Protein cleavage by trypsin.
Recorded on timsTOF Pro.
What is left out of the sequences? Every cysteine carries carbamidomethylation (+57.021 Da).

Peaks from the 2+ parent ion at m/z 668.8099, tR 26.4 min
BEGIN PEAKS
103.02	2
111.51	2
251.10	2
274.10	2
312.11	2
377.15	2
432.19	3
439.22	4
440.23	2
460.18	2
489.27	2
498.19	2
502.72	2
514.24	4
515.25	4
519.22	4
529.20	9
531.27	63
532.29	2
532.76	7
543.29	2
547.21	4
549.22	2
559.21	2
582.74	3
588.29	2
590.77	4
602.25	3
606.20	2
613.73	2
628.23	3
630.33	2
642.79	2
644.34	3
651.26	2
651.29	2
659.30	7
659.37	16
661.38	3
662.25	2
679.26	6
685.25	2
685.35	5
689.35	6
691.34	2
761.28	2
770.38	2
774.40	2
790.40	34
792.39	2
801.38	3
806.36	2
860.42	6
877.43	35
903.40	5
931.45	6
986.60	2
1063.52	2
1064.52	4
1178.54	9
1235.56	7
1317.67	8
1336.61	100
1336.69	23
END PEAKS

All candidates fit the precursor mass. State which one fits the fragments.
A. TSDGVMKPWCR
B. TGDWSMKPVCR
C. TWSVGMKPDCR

Option B. Totals of matched b and y ions: 3 for A, 13 for B and 4 for C.

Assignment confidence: very strong, 99%
Marked peaks:
1336.61	prec
531.27	y4
877.43	y7
790.40	y6
659.37	y5
529.20	b5-H2O
1178.54	y9
1235.56	y10
860.42	y7-NH3
903.40	b8
439.22	y7++
547.21	b5
514.24	y4-NH3
432.19	a4
806.36	b7
1063.52	y8
274.10	b3
460.18	b4